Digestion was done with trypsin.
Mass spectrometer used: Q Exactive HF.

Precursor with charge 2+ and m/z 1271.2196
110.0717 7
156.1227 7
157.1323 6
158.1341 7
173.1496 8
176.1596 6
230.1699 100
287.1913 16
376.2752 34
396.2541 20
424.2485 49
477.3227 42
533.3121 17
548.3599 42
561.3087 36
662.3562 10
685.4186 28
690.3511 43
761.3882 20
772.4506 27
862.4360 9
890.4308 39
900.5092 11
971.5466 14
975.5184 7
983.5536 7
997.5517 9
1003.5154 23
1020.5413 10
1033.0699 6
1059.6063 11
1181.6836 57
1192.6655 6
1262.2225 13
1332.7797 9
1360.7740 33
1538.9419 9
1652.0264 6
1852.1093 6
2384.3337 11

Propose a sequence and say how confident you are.
[TMT6plex]-GHHEAELK[TMT6plex]PLAQSHATK[TMT6plex] - 0.99

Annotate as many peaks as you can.
110.0717 imm(H), 230.1699 whole tag, 287.1913 b1, 376.2752 y1, 396.2541 a2, 424.2485 b2, 477.3227 y2, 533.3121 a3, 548.3599 y3, 561.3087 b3, 662.3562 a4, 685.4186 y4, 690.3511 b4, 761.3882 b5, 772.4506 y5, 862.4360 a6, 890.4308 b6, 900.5092 y6, 971.5466 y7, 975.5184 a7, 997.5517 b14^2+, 1003.5154 b7, 1033.0699 b15^2+, 1059.6063 y15^2+, 1181.6836 y9, 1262.2225 p-H2O^2+, 1332.7797 a8, 1360.7740 b8, 1538.9419 y10, 1652.0264 y11, 1852.1093 y13

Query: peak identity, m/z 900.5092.
m/z: 900.5092 | Ion: y6 | Description: the last 6 residues (QSHATK), charge 1+

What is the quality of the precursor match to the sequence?
Error -7.3 ppm vs. calculated m/z 1271.2289.